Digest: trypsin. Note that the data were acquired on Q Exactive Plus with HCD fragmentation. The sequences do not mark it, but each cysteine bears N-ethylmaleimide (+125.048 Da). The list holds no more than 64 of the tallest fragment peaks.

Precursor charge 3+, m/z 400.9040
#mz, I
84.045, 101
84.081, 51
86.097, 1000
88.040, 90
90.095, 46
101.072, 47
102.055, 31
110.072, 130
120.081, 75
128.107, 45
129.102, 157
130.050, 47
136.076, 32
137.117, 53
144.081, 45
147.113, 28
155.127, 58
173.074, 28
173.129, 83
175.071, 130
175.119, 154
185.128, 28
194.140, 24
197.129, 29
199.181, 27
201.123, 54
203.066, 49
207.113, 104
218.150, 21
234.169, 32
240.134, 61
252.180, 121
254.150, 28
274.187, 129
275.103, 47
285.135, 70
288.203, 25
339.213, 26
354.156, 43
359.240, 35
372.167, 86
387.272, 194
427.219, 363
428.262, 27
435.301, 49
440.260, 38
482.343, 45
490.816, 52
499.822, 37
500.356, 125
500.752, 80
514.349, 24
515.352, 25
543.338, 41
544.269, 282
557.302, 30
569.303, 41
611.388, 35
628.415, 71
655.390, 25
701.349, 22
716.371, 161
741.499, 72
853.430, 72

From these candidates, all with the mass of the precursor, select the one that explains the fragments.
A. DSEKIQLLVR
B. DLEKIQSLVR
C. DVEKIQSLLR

Answer: A (DSEKIQLLVR).

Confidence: high
Peak annotations:
imm. E-H2O 84.045
imm. K-NH3 84.081
imm. L/I 86.097
a1 88.040
imm. Q 101.072
imm. E 102.055
a2 175.071
y1 175.119
y3++ 194.140
b2 203.066
y2 274.187
y3 387.272
y7++ 435.301
y4-H2O 482.343
y8-H2O++ 490.816
y8++ 499.822
y4 500.356
y9++ 543.338
y5-NH3 611.388
y5 628.415
b6 701.349
y6 741.499